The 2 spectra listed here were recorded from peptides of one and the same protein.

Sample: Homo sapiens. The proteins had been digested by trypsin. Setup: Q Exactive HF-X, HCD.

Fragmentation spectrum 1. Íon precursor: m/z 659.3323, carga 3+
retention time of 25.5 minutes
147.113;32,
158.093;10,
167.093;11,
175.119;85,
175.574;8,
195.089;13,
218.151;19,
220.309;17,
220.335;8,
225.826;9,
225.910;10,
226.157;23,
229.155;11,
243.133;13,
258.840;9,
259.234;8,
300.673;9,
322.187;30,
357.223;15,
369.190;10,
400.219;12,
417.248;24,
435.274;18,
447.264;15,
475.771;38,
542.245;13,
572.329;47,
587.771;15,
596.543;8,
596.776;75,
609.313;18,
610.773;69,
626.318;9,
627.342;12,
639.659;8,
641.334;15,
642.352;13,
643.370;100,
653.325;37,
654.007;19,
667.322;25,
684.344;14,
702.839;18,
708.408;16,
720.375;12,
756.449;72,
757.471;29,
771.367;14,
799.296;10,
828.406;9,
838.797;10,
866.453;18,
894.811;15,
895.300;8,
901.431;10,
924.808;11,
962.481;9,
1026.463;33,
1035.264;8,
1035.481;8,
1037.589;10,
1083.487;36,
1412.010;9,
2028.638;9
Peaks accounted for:
mz,ion
175.119,y1+
322.187,y2+
435.274,y3+
572.329,y4+
643.370,y5+
756.449,y6+
447.264,y7++
475.771,y8++
684.344,y13++
357.223,b3+
609.313,b5+
369.190,b7++
1026.463,b10+
1083.487,b11+
542.245,b11++
610.773,b12++
667.322,b13++
702.839,b14++
771.367,b15++
901.431,b17++
158.093,y1-NH3+
653.325,precursor-H2O+++
167.093,int(GH-CO)
195.089,int(GH)
Proposed peptide: VTRHDGASSDGHLAHIFR (0.99)

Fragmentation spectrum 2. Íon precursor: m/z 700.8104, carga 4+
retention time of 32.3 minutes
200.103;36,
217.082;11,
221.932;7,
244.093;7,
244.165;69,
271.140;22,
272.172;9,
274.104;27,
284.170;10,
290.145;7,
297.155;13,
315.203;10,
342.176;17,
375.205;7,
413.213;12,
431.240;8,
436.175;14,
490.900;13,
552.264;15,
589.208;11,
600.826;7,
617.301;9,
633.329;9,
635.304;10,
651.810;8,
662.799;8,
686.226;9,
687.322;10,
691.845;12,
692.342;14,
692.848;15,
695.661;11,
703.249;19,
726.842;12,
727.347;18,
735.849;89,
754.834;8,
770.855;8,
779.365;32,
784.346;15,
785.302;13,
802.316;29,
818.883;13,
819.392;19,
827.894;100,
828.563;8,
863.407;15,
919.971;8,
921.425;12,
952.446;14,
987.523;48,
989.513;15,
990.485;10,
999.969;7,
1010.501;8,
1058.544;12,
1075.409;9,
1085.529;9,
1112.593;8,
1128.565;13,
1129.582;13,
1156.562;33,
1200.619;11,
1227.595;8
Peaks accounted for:
mz,ion
284.170,y2+
431.240,y3+
617.301,y5+
651.810,y11++
687.322,y12++
735.849,y13++
490.900,y13+++
779.365,y14++
827.894,y15++
552.264,y15+++
863.407,y16++
999.969,y19++
217.082,b2+
589.208,b5+
703.249,b6+
802.316,b7+
1075.409,b10+
726.842,y13-H2O++
727.347,y13-NH3++
770.855,y14-NH3++
818.883,y15-H2O++
686.226,b6-NH3+
785.302,b7-NH3+
200.103,int(AQ)
244.093,int(DQ)
274.104,int(SAD)
297.155,int(PAQ)
819.392,y15-H2O++ M+1
Proposed peptide: TDDQENVSADAPSPAQENGEKGEFHK (0.99)

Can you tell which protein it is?
Nuclear prelamin A recognition factor (NARF, Q9UHQ1).

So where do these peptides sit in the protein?
TDDQENVSADAPSPAQENGEKGEFHK (17-42), VTRHDGASSDGHLAHIFR (287-304).

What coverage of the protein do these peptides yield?
That is 44 of 456 residues, so 10%.